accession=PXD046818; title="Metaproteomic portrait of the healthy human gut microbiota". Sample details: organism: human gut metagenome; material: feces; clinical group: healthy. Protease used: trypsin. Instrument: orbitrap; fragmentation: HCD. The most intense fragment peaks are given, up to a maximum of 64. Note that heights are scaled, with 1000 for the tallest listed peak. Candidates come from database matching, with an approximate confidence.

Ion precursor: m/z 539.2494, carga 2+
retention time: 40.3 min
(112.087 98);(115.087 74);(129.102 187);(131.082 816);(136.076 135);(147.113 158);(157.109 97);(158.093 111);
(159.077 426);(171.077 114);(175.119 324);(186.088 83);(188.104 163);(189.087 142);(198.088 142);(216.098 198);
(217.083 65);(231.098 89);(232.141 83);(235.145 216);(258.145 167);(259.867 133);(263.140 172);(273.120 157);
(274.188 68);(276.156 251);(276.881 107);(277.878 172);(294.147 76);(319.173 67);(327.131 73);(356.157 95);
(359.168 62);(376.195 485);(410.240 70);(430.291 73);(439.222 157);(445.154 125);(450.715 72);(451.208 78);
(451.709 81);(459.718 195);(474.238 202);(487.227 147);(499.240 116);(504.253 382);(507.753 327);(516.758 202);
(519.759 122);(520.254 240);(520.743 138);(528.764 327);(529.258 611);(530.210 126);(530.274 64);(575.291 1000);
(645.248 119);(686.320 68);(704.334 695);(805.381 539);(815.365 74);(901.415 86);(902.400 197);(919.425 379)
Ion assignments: y1 +R at 175.119, y2 +G at 232.141, y3 +S at 319.173, y4 +G at 376.195, y5 +Q at 504.253, y6 +A at 575.291, y7 +E at 704.334, y8 +T at 805.381, y9 +N at 919.425, b2 +SA at 159.077, b3 +N at 273.120, y1-H2O at 157.109, y1-NH3 at 158.093, y4-NH3 at 359.168, y5-NH3 at 487.227, y7-H2O at 686.320, y9-H2O at 901.415, y9-NH3 at 902.400, y9-H2O++ at 451.208, b4-H2O at 356.157, a2 at 131.082, internal AN at 186.088, internal NT-CO at 188.104, internal NT-H2O at 198.088, internal NT at 216.098, internal TE at 231.098, immonium R-NH3 at 112.087, y9-H2O++ M+1 at 451.709
Suggested sequence: SANTEAQGSGR
Estimated probability: 99%
Precursor error: -0.4 ppm; Measured neutral mass: 1076.484 Da; Order not shown by the fragments: S1-A2